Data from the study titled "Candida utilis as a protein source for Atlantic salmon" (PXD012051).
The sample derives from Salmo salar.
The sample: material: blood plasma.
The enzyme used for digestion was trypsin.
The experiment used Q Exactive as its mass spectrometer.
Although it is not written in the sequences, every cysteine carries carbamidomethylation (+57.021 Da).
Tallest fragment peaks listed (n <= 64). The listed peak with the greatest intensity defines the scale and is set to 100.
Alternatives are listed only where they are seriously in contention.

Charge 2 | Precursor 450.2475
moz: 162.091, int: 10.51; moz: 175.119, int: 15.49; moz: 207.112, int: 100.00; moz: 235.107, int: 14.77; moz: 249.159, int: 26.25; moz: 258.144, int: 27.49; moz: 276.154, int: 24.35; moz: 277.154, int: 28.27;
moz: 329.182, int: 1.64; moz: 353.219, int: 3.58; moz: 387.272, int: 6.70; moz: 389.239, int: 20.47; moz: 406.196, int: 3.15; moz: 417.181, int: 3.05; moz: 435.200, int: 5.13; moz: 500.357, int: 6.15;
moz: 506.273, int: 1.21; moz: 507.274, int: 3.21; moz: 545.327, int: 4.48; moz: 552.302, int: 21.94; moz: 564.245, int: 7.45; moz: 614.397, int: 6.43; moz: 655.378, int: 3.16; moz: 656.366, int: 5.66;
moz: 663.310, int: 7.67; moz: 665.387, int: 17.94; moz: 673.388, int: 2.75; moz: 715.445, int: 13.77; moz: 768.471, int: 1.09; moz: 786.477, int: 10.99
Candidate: SFIYIEK (prob. 98%)
Molecular formula: C44H66N8O12
Precursor error: +0.5 ppm
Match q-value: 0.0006
Stretches of unproven order: S1-F2, E6-K7
Labelled peaks: 207.112 a(2) | 235.107 b(2) | 249.159 int(IY-CO) | 258.144 y(2)-H2O | 276.154 y(2) | 277.154 int(IY) | 389.239 y(3) | 406.196 int(YIE) | 552.302 y(4) | 665.387 y(5)